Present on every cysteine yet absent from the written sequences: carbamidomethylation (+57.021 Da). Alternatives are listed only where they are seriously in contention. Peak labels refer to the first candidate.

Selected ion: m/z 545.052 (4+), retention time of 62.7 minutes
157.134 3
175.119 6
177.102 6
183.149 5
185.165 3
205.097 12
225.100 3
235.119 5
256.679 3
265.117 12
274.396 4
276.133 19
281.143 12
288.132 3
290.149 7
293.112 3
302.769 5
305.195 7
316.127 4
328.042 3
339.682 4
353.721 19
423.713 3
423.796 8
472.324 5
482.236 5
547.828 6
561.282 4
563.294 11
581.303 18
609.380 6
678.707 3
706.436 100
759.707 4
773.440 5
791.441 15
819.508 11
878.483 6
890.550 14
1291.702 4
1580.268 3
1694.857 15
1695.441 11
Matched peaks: 175.119 = y1; 177.102 = int. GF-28; 205.097 = int. GF; 225.100 = int. SH; 235.119 = int. PH; 265.117 = int. YE-28; 276.133 = int. GFA; 293.112 = int. YE; 305.195 = y5(2+); 339.682 = b7(2+); 353.721 = y6(2+); 472.324 = y4; 482.236 = b5; 547.828 = y10(2+); 563.294 = b6-18; 581.303 = b6; 609.380 = y5; 706.436 = y6; 791.441 = b8; 890.550 = y8
Potential peptides:
1. GVSHTVPIYEGFALPHAILR	0.99
Modifications: none
Theoretical neutral mass: 2176.1793 Da
Backbone bonds with an ion: 10 of 19
Species: Drosophila melanogaster
Measured neutral mass: 2176.179 Da
Order not fixed by the main ion series: G1-T5, Y9-E10, G11-F12, A13-L14, A17-L19

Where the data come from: Sample organism: Drosophila melanogaster. Experimental condition: material: flight muscle. The protein sample was treated with trypsin for digestion. The measurements used Q Exactive HF as the mass spectrometer and HCD for fragmentation.